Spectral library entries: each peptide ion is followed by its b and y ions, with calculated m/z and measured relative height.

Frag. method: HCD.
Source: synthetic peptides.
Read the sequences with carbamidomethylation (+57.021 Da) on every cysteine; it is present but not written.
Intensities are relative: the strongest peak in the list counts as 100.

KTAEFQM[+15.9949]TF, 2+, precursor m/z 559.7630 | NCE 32
> 166.086	100 (y1)
> 230.150	11 (b2)
> 267.134	65 (y2)
> 301.187	8 (b3)
> 353.182	28 (b6²⁺)
> 414.169	14 (y3)
> 426.700	25 (b7²⁺)
> 430.230	32 (b4)
> 477.223	7 (b8²⁺)
> 577.298	37 (b5)
> 705.357	65 (b6)
> 852.392	29 (b7)
> 953.440	27 (b8)

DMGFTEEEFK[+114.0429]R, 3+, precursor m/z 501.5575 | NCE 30
> 175.119	31 (y1)
> 247.075	35 (b2)
> 282.666	3 (y3²⁺)
> 304.096	25 (b3)
> 411.709	4 (y5²⁺)
> 417.257	31 (y2)
> 451.165	3 (b4)
> 476.230	4 (y6²⁺)
> 526.754	45 (y7²⁺)
> 552.212	3 (b5)
> 564.325	72 (y3)
> 600.288	16 (y8²⁺)
> 628.799	26 (y9²⁺)
> 681.255	3 (b6)
> 693.368	79 (y4)
> 822.410	100 (y5)
> 951.453	53 (y6)
> 1052.501	45 (y7)

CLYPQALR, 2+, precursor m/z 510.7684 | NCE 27
> 175.119	3 (y1)
> 274.122	51 (b2)
> 288.203	1 (y2)
> 292.679	11 (y5²⁺)
> 359.240	2 (y3)
> 374.211	9 (y6²⁺)
> 437.185	21 (b3)
> 487.299	3 (y4)
> 584.352	100 (y5)
> 747.415	69 (y6)
> 860.499	4 (y7)

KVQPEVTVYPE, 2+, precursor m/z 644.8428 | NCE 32
> 148.060	1 (y1)
> 245.113	100 (y2)
> 356.229	4 (b3)
> 408.177	9 (y3)
> 582.325	1 (b5)
> 681.393	3 (b6)
> 782.441	5 (b7)
> 881.509	14 (b8)
> 1044.572	14 (b9)

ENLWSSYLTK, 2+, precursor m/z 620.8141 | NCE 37
> 147.113	25 (y1)
> 244.093	95 (b2)
> 248.160	63 (y2)
> 357.177	12 (b3)
> 361.245	33 (y3)
> 524.308	17 (y4)
> 543.256	2 (b4)
> 611.340	26 (y5)
> 698.372	100 (y6)
> 884.451	50 (y7)
> 997.535	10 (y8)

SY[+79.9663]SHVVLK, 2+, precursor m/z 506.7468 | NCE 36
> 147.113	80 (y1)
> 260.197	42 (y2)
> 278.084	4 (b4²⁺)
> 298.200	4 (y5²⁺)
> 327.618	10 (b5²⁺)
> 331.069	31 (b2)
> 341.716	4 (y6²⁺)
> 359.265	24 (y3)
> 377.152	3 (b6²⁺)
> 418.101	8 (b3)
> 458.334	15 (y4)
> 463.231	8 (y7²⁺)
> 555.160	100 (b4)
> 595.393	7 (y5)
> 654.228	81 (b5)
> 682.425	23 (y6)
> 753.297	48 (b6)
> 866.381	6 (b7)
> 925.454	5 (y7)

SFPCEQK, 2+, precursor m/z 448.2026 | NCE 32
> 147.113	21 (y1)
> 235.108	11 (b2)
> 275.171	13 (y2)
> 331.152	68 (y5²⁺)
> 404.214	10 (y3)
> 404.687	2 (y6²⁺)
> 564.245	33 (y4)
> 661.297	100 (y5)

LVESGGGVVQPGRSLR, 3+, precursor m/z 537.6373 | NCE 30
> 175.119	4 (y1)
> 213.160	34 (b2)
> 342.202	4 (b3)
> 343.209	3 (y6²⁺)
> 407.238	3 (y7²⁺)
> 456.772	11 (y8²⁺)
> 506.307	3 (y9²⁺)
> 534.817	6 (y10²⁺)
> 563.328	9 (y11²⁺)
> 591.839	23 (y12²⁺)
> 635.355	50 (y13²⁺)
> 699.876	100 (y14²⁺)
> 749.410	10 (y15²⁺)

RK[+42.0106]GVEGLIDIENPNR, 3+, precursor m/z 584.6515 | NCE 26
> 175.119	2 (y1)
> 327.214	2 (b2)
> 335.188	8 (b6²⁺)
> 371.696	5 (y6²⁺)
> 386.215	25 (y3)
> 391.730	33 (b7²⁺)
> 448.272	10 (b8²⁺)
> 483.304	6 (b4)
> 485.751	8 (y8²⁺)
> 500.258	40 (y4)
> 505.785	25 (b9²⁺)
> 562.327	3 (b10²⁺)
> 612.346	9 (b5)
> 626.848	2 (b11²⁺)
> 629.300	63 (y5)
> 669.368	40 (b6)
> 742.384	30 (y6)
> 782.452	100 (b7)
> 857.411	91 (y7)
> 895.536	19 (b8)
> 970.495	20 (y8)
> 1010.563	44 (b9)
> 1123.647	4 (b10)

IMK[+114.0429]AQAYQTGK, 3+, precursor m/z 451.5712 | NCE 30
> 147.113	18 (y1)
> 204.134	33 (y2)
> 245.132	23 (b2)
> 279.657	7 (b4²⁺)
> 298.656	10 (y5²⁺)
> 305.182	77 (y3)
> 398.203	6 (y7²⁺)
> 433.241	38 (y4)
> 487.270	18 (b3)
> 554.791	44 (y9²⁺)
> 558.307	13 (b4)
> 596.304	73 (y5)
> 620.311	16 (y10²⁺)
> 667.341	100 (y6)
> 686.365	8 (b5)
> 757.403	9 (b6)
> 795.400	30 (y7)
> 866.437	57 (y8)

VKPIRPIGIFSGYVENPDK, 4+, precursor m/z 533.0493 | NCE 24
> 147.113	4 (y1)
> 228.171	16 (b2)
> 262.140	2 (y2)
> 301.643	1 (y5²⁺)
> 351.177	22 (y6²⁺)
> 359.193	23 (y3)
> 432.709	10 (y7²⁺)
> 461.219	2 (y8²⁺)
> 473.235	27 (y4)
> 487.829	15 (b9²⁺)
> 504.735	2 (y9²⁺)
> 561.363	13 (b10²⁺)
> 578.269	2 (y10²⁺)
> 602.278	76 (y5)
> 604.879	8 (b11²⁺)
> 633.390	100 (b12²⁺)
> 634.676	4 (y17³⁺)
> 677.374	3 (y18³⁺)
> 701.346	66 (y6)
> 714.922	81 (b13²⁺)
> 764.456	10 (b14²⁺)
> 828.977	3 (b15²⁺)
> 864.410	8 (y7)
> 921.431	8 (y8)
> 974.651	2 (b9)
> 1008.463	5 (y9)
> 1265.773	4 (b12)

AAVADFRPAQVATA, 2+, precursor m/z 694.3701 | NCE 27
> 143.081	18 (b2)
> 191.103	94 (y2)
> 242.150	63 (b3)
> 262.140	22 (y3)
> 313.187	22 (b4)
> 361.208	4 (y4)
> 428.214	13 (b5)
> 450.240	1 (b9²⁺)
> 489.267	2 (y5)
> 514.270	100 (b10²⁺)
> 563.804	88 (b11²⁺)
> 575.282	4 (b6)
> 599.322	26 (b12²⁺)
> 649.846	25 (b13²⁺)
> 657.357	12 (y7)
> 731.383	45 (b7)
> 813.458	12 (y8)
> 899.473	14 (b9)
> 960.526	21 (y9)
> 1027.532	82 (b10)
> 1075.553	25 (y10)
> 1126.600	65 (b11)
> 1146.590	35 (y11)
> 1197.637	79 (b12)
> 1245.659	5 (y12)

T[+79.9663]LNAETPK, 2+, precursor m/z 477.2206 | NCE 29
> 147.113	19 (y1)
> 244.166	34 (y2)
> 295.105	3 (b2)
> 345.213	16 (y3)
> 386.714	16 (y7²⁺)
> 474.256	10 (y4)
> 545.293	54 (y5)
> 659.336	100 (y6)
> 772.420	42 (y7)

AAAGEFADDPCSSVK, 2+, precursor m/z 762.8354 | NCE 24
> 143.081	15 (b2)
> 147.113	9 (y1)
> 214.119	13 (b3)
> 246.181	4 (y2)
> 271.140	11 (b4)
> 333.213	6 (y3)
> 400.183	37 (b5)
> 420.245	7 (y4)
> 547.251	28 (b6)
> 563.248	6 (y10²⁺)
> 580.276	1 (y5)
> 618.288	14 (b7)
> 627.769	3 (y11²⁺)
> 656.280	10 (y12²⁺)
> 677.329	54 (y6)
> 691.798	33 (y13²⁺)
> 727.317	6 (y14²⁺)
> 733.315	8 (b8)
> 792.356	26 (y7)
> 848.342	15 (b9)
> 907.383	69 (y8)
> 978.420	85 (y9)
> 1105.426	2 (b11)
> 1125.488	100 (y10)
> 1192.458	1 (b12)
> 1254.531	14 (y11)
> 1311.552	25 (y12)
> 1382.589	8 (y13)